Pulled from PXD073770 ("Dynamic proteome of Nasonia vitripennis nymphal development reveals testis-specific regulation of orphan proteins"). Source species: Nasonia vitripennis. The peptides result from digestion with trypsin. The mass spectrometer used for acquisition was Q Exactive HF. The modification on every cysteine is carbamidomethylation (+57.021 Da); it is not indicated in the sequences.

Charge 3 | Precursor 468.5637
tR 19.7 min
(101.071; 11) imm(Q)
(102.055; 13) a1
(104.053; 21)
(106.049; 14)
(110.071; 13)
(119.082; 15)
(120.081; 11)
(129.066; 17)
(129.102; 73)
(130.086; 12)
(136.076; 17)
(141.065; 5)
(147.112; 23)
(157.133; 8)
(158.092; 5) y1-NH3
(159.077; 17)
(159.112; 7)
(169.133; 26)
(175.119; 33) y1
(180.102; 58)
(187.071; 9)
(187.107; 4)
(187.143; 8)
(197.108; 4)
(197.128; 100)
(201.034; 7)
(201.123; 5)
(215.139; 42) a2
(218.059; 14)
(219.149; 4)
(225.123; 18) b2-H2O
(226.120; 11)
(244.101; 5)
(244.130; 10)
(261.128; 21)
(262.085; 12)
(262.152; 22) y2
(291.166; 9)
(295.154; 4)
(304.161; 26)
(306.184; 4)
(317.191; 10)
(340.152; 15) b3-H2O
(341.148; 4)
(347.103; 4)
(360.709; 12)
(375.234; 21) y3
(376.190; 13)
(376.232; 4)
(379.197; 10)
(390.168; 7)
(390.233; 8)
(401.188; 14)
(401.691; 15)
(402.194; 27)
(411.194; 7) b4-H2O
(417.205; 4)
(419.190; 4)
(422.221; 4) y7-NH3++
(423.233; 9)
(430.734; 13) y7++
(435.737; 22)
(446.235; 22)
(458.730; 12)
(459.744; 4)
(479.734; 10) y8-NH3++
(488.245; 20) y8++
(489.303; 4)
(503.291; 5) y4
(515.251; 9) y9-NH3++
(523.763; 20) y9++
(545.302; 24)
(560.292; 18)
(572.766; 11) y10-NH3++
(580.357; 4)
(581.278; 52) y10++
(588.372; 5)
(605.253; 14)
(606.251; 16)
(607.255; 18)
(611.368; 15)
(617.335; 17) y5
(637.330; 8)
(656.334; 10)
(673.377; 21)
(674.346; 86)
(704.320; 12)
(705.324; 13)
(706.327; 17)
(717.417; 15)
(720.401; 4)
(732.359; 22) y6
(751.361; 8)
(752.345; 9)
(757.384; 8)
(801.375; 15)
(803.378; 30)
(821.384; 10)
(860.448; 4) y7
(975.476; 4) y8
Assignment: EIDADKDNQLSR (near certain, 99%)
PTMs: none
Molecular formula: C56H94N18O24
Theoretical neutral mass: 1402.6688 Da
Explained intensity: 24%
Neutral mass: 1402.669 Da
Residues the ladder does not order: E1-I2
Apparently also in the isolation window: LM[Oxidation]EVEAAR [z=2] - b2 261.13, y3 317.19, b3 390.17, y4 446.24, y5 545.30, y6 674.35, y7 821.38